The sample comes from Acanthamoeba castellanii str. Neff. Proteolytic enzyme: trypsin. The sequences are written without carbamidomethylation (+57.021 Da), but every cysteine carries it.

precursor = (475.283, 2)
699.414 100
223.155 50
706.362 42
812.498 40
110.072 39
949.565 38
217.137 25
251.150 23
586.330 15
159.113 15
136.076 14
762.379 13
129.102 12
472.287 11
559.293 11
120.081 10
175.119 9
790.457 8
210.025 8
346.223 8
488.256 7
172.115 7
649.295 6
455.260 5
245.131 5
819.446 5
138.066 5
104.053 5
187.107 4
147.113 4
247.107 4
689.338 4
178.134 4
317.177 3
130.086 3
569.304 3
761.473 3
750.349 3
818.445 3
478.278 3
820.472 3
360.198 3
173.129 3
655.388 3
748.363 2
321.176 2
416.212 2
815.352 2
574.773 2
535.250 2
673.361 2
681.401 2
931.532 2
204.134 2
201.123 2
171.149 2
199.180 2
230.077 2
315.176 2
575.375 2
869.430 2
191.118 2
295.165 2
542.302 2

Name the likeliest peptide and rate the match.
HILNPLSR - almost certain

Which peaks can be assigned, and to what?
110.07 [H immonium] | 173.13 [internal-LS-CO] | 175.12 [y1] | 201.12 [internal-LS] | 223.16 [a2] | 251.15 [b2] | 346.22 [b3-H2O] | 455.26 [y4-NH3] | 472.29 [y4] | 478.28 [b4] | 569.30 [y5-NH3] | 586.33 [y5] | 681.40 [y6-H2O] | 699.41 [y6] | 812.50 [y7]

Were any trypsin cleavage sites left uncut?
Missed cleavages: none.

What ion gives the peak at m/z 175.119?
mz=175.119; ion=y1; description=the last residue (R), charge 1+